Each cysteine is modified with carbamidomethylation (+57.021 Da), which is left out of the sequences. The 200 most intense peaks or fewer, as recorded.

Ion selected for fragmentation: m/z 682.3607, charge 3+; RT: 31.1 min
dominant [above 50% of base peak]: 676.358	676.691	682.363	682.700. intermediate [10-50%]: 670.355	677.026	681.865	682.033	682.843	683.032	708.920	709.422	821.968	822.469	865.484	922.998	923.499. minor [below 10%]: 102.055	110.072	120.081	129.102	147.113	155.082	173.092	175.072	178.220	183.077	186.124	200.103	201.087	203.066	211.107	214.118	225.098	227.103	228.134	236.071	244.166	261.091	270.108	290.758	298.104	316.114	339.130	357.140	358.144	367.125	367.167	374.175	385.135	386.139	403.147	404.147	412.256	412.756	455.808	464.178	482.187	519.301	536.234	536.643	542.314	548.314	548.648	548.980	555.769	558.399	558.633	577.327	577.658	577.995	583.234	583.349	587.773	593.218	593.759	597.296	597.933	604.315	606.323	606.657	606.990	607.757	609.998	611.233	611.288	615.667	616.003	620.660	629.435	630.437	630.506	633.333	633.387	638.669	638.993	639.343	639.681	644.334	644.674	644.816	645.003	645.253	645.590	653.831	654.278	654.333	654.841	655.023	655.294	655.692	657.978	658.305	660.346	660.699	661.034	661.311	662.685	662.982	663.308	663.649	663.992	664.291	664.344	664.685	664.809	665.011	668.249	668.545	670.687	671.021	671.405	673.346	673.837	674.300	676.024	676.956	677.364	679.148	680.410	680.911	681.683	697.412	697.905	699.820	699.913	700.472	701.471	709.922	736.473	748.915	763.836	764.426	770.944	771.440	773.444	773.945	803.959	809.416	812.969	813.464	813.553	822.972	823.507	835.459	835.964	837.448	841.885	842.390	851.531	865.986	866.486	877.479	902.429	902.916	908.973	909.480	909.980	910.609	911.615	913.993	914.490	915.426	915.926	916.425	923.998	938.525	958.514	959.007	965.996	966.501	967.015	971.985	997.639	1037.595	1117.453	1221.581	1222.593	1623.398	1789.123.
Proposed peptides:
1. EADSPEGPQHSPLAAGLLKK (0.99)
Modifications: none; Error: +0.7 ppm; Bonds covered: 14 of 19; Measured neutral mass: 2044.060 Da; Order taken from the database: P8-H10, G16-K19
Marked peaks:
102.055	a1+
110.072	H immonium
129.102	y1-H2O+
147.113	y1+
155.082	internal GP
173.092	a2+
175.072	internal DS-CO
183.077	b2-H2O+
200.103	internal AAG
201.087	b2+
203.066	internal DS
225.098	internal HS
227.103	internal PE
298.104	b3-H2O+
316.114	b3+
385.135	b4-H2O+
386.139	b4-H2O+ iso1
403.147	b4+
404.147	b4+ iso1
455.808	y9++
482.187	b5-H2O+
558.399	y5+
577.327	y17+++
577.658	y17+++ iso1
577.995	y17+++ iso2
607.757	b12-H2O++
611.233	b6-H2O+
615.667	y18+++
616.003	y18+++ iso1
629.435	y6+
630.437	y6+ iso1
639.343	y19+++
639.681	y19+++ iso1
660.346	internal PQHSPL
668.249	b7-H2O+
671.405	y13-H2O++
676.358	parent-H2O+++
676.691	parent-H2O+++ iso1
677.026	parent-H2O+++ iso2
677.364	parent-H2O+++ iso3
680.410	y13++
680.911	y13++ iso1
682.363	parent+++
682.700	parent+++ iso1
683.032	parent+++ iso2
699.820	b14-H2O++
699.913	y14-H2O++
700.472	y7+
701.471	y7+ iso1
708.920	y14++
709.422	y14++ iso1
709.922	y14++ iso2
773.444	y15++
773.945	y15++ iso1
812.969	y16-H2O++
813.464	y16-H2O++ iso1
813.553	y8+
821.968	y16++
822.469	y16++ iso1
822.972	y16++ iso2
865.484	y17++
865.986	y17++ iso1
866.486	y17++ iso2
910.609	y9+
911.615	y9+ iso1
913.993	y18-H2O++
914.490	y18-H2O++ iso1
922.998	y18++
923.499	y18++ iso1
923.998	y18++ iso2
958.514	y19++
959.007	y19++ iso1
997.639	y10+
1117.453	b11-H2O+

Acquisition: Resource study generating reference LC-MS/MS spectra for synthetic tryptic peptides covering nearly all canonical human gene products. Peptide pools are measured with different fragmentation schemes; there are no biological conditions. Sample details: run type: standard. MS2 fragmentation method: HCD. Sample: chemically synthesised peptides.